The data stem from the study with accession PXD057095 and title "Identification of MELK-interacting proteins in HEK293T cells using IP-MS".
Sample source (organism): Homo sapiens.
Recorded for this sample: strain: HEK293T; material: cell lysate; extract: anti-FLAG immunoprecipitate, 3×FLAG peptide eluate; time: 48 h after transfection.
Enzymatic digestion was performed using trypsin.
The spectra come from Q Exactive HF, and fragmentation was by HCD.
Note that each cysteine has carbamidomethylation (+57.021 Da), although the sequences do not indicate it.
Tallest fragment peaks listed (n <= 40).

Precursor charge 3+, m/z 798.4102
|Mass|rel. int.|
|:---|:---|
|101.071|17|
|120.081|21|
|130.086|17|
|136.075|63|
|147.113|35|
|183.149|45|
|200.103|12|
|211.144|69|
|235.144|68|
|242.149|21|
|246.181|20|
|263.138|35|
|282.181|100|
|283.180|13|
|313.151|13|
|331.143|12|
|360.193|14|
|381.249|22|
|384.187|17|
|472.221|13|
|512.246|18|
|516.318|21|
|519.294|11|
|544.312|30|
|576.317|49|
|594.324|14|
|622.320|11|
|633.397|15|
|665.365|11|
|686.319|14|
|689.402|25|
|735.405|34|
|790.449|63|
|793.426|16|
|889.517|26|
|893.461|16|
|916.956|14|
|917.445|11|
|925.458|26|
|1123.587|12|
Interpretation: VYPLAPGSAAQTNSM[Oxidation]VTLGCLVK
ID confidence: confident, 98%
Competing matches: none
Mods: oxidation on M15; Elemental formula: C104H173N27O33S2; Calculated monoisotopic mass: 2392.2131 Da; Neutral mass: 2392.209 Da; Cleavage: one end was not made by the enzyme; Order not shown by the fragments: V1-Y2, L4-A5, P6-N13, S14-M15, C20-L21
Labelled peaks: 101.071 [immonium Q]; 130.086 [y1-NH3]; 136.075 [immonium Y]; 147.113 [y1]; 183.149 [internal-PL-CO]; 200.103 [internal-AQ]; 211.144 [internal-PL]; 235.144 [a2]; 246.181 [y2]; 263.138 [b2]; 282.181 [internal-PLA]; 313.151 [internal-APGS]; 331.143 [internal-LGC]; 360.193 [b3]; 384.187 [internal-PGSAA]; 512.246 [internal-PGSAAQ]; 516.318 [a5]; 519.294 [y4]; 544.312 [b5]; 576.317 [y5]; 689.402 [y6]; 790.449 [y7]; 889.517 [y8]; 893.461 [y18-CH4SO++]; 925.458 [y18++]; 1123.587 [y10]